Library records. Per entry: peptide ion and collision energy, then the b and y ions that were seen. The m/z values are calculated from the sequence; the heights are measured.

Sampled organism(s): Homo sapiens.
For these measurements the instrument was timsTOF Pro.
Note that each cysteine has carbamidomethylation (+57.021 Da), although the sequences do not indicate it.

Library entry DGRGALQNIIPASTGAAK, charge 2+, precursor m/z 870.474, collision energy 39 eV
218.150 / 75 "y2"
289.187 / 100 "y3"
346.208 / 17 "y4"
447.256 / 86 "y5"
570.299 / 14 "b6"
698.358 / 35 "b7"
702.378 / 80 "y8"
815.462 / 77 "y9"
925.485 / 88 "b9"
1038.569 / 77 "b10"
1170.648 / 86 "y12"
1293.691 / 31 "b13"
1394.739 / 98 "b14"
1411.790 / 17 "y15"
1451.760 / 17 "b15"
1593.834 / 58 "b17"

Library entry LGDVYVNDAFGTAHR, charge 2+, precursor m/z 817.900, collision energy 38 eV
286.140 / 53 "b3"
312.178 / 33 "y2"
383.215 / 65 "y3"
385.208 / 69 "b4"
484.263 / 87 "y4"
541.284 / 100 "y5"
548.271 / 75 "b5"
647.340 / 79 "b6"
688.353 / 68 "y6"
759.390 / 87 "y7"
761.383 / 15 "b7"
874.417 / 69 "y8"
876.410 / 42 "b8"
947.447 / 31 "b9"
988.460 / 92 "y9"
1087.528 / 97 "y10"
1094.515 / 32 "b10"
1151.537 / 17 "b11"
1250.591 / 63 "y11"
1252.584 / 7 "b12"
1349.660 / 7 "y12"
1460.680 / 8 "b14"
1521.708 / 20 "y14"

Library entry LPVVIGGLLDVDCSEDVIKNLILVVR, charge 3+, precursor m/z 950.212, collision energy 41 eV
274.187 / 39 "y2"
409.281 / 60 "b4"
486.340 / 28 "y4"
522.365 / 50 "b5"
579.386 / 15 "b6"
599.424 / 16 "y5"
636.408 / 28 "b7"
749.454 / 38 "y13 2+"
749.492 / 9 "b8"
826.551 / 7 "y7"
862.576 / 8 "b9"
886.982 / 17 "y15 2+"
936.517 / 19 "y16 2+"
954.646 / 32 "y8"
977.603 / 8 "b10"
994.030 / 23 "y17 2+"
1050.572 / 10 "y18 2+"
1067.730 / 35 "y9"
1135.625 / 18 "y20 2+"
1164.136 / 100 "y21 2+"
1166.798 / 33 "y10"
1191.698 / 10 "b12"
1220.678 / 23 "y22 2+"
1270.212 / 72 "y23 2+"
1281.825 / 22 "y11"
1319.746 / 63 "y24 2+"
1351.729 / 18 "b13"
1410.868 / 23 "y12"

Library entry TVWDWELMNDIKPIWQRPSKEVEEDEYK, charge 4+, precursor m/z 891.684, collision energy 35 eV
201.123 / 53 "b2"
310.176 / 28 "y2"
439.219 / 13 "y3"
502.230 / 97 "b4"
554.246 / 13 "y4"
688.309 / 81 "b5"
1017.002 / 63 "y16 2+"
1168.537 / 100 "y9"
1195.105 / 40 "y19 2+"
1262.644 / 37 "b20 2+"
1317.647 / 31 "y21 2+"
1403.630 / 35 "b11"

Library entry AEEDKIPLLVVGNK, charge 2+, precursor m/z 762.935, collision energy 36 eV
318.177 / 43 "y3"
445.157 / 92 "b4"
573.251 / 41 "b5"
686.336 / 38 "b6"
783.388 / 17 "b7"
839.535 / 100 "y8"
1108.625 / 59 "b10"
1207.693 / 16 "b11"

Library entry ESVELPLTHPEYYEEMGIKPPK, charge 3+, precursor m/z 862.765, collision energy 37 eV
122.586 / 14 "y2 2+"
341.218 / 38 "y3"
445.193 / 88 "b4"
450.255 / 42 "y8 2+"
469.313 / 33 "y4"
558.277 / 78 "b5"
639.419 / 80 "y6"
677.839 / 38 "y11 2+"
770.459 / 38 "y7"
859.416 / 91 "y14 2+"
899.502 / 61 "y8"
966.482 / 50 "y16 2+"
1015.009 / 66 "y17 2+"
1071.551 / 100 "y18 2+"
1136.072 / 75 "y19 2+"
1185.606 / 16 "y20 2+"
1191.608 / 84 "y10"
1395.679 / 36 "b12"
1483.714 / 14 "y12"
1687.785 / 59 "b14"

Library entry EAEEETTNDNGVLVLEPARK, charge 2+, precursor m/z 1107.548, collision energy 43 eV
471.304 / 98 "y4"
600.346 / 20 "y5"
812.499 / 84 "y7"
925.583 / 42 "y8"
1019.380 / 100 "b9"
1081.673 / 47 "y10"
1195.716 / 20 "y11"
1501.665 / 78 "b14"